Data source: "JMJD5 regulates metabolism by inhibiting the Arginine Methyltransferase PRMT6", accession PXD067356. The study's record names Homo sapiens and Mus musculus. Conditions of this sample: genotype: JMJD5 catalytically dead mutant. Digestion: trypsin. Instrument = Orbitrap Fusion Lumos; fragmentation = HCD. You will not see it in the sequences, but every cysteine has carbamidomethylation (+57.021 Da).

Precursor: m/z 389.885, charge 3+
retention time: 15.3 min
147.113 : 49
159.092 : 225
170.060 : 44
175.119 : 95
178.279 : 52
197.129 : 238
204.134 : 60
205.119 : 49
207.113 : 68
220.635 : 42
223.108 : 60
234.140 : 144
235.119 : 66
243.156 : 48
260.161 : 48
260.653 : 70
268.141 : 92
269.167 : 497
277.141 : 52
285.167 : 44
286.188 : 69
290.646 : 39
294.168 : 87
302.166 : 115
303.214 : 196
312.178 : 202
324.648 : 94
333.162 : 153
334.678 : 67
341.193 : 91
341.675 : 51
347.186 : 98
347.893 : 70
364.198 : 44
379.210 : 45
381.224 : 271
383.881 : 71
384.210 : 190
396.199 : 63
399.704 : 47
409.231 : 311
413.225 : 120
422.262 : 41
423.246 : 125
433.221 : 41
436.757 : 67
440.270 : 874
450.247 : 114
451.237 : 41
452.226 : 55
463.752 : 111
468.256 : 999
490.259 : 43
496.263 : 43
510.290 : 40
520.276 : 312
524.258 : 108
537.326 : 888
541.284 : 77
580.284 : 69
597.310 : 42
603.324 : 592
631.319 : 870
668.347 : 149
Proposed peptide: (-17.03)-QIRSYPHRK
P(correct): 0.99
Modifications: cyclisation to pyroglutamate on the N-terminus
Elemental formula: C52H82N18O13
Theoretical neutral mass: 1166.6309 Da
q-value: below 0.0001
From protein: Guanine nucleotide exchange protein SMCR8 (SMCR8, Q8TEV9)
Residues: 252-260
Species: Homo sapiens
Measured neutral mass: 1166.633 Da
Ions assigned:
- 468.256: b4
- 537.326: y4
- 440.270: y3
- 631.319: b5
- 603.324: a5
- 269.167: y4²⁺
- 381.224: b3
- 197.129: a2
- 303.214: y2
- 384.210: p-NH3³⁺
- 423.246: y3-NH3
- 450.247: b4-H2O
- 463.752: y7-NH3²⁺
- 294.168: int(HR)
- 383.881: p-H2O³⁺
- 260.653: y4-NH3²⁺
- 286.188: y2-NH3
- 207.113: b2-H2O
- 235.119: int(PH)
- 147.113: y1
- 364.198: b3-NH3
- 422.262: y3-H2O
- 433.221: b7²⁺
Likely interfering peptide: QRQQWYAQQHGK, charge 4, m/z 390.20; its peaks: y2 204.134, b2 285.167, y3 341.193, b3 413.225, b4 541.284, y5 597.310, y6 668.347